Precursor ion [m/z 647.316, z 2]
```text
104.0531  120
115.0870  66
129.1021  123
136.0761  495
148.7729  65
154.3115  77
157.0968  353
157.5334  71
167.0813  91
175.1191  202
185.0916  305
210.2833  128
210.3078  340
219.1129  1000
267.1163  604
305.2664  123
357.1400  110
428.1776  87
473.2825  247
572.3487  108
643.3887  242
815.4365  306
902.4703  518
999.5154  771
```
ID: YMPSGDAVANLR
Probability correct: 99%
Other possibilities: none found
Mods: none; Chemical formula: C55H88N16O18S; Cleavages seen: 7 of 11; Protein match: Single-stranded DNA-binding protein (ssb, P59927); Taxon: Cupriavidus necator
Peak assignments: imm. M at 104.0531 | imm. Y at 136.0761 | internal PS-CO at 157.0968 | internal PS-H2O at 167.0813 | y1 at 175.1191 | internal PS at 185.0916 | a2 at 267.1163 | internal PSGD at 357.1400 | internal PSGDA at 428.1776 | y4 at 473.2825 | y5 at 572.3487 | y6 at 643.3887 | y8 at 815.4365 | y9 at 902.4703 | y10 at 999.5154

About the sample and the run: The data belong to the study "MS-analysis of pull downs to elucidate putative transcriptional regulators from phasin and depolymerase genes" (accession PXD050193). Biological source: Cupriavidus necator H16. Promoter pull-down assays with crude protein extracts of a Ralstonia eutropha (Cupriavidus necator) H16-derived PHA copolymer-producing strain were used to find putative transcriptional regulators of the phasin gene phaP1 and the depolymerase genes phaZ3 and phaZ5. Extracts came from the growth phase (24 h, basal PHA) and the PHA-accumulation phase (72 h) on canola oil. Sample details: strain: Re2058/pCB113 (derived from H16); material: promoter pull-down eluate from crude protein extract; medium: mineral salts medium with canola oil and urea; treatment: promoter DNA pull-down. Cleaved with trypsin. The data come from Q Exactive HF. Fragments with a clear isotope pattern were recalculated as singly charged ions.